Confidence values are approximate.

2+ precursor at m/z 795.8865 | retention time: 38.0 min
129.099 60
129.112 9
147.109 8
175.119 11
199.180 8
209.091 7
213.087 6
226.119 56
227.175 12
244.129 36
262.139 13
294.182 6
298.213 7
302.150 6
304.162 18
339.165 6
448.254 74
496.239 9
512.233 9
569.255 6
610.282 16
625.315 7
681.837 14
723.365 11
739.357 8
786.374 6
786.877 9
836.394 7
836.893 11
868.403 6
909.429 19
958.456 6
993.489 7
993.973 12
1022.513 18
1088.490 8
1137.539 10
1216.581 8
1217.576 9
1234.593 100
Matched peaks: 1234.593 is y11, 244.129 is y2-H2O, 909.429 is y8, 1022.513 is y9, 610.282 is y5, 262.139 is y2, 723.365 is y6, 1137.539 is y10, 786.877 is parent-H2O++, 496.239 is y4, 512.233 is PDLGE internal, 1217.576 is y11-NH3, 1216.581 is y11-H2O, 739.357 is b7, 625.315 is PDLGEI internal, 213.087 is PD internal, 569.255 is b5, 868.403 is b8, 339.165 is b3-H2O
Likeliest peptide: [Acetyl]-ADKPDLGEINSFDK (confidence 99%)
Modified residues: acetylation on the N-terminus
Formula: C69H107N17O26
Precursor mass error: +0.7 ppm
Matched intensity: 47%
Bonds covered: 9 of 13
Protein: Thymosin beta-10 (TMSB10, P21752)
Protein's organism: Bos taurus
Measured neutral mass: 1589.758 Da
Order taken from the database: A1-K3, S11-F12, D13-K14

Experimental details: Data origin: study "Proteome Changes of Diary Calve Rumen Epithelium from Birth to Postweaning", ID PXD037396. The sample was taken from Bos taurus. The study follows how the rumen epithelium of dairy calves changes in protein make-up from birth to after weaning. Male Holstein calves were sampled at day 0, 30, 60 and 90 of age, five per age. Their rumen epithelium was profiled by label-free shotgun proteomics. Sample details: strain: Holstein; material: rumen epithelium. The proteins underwent trypsin digestion. Tandem mass spectra were obtained on Q Exactive HF by means of HCD fragmentation.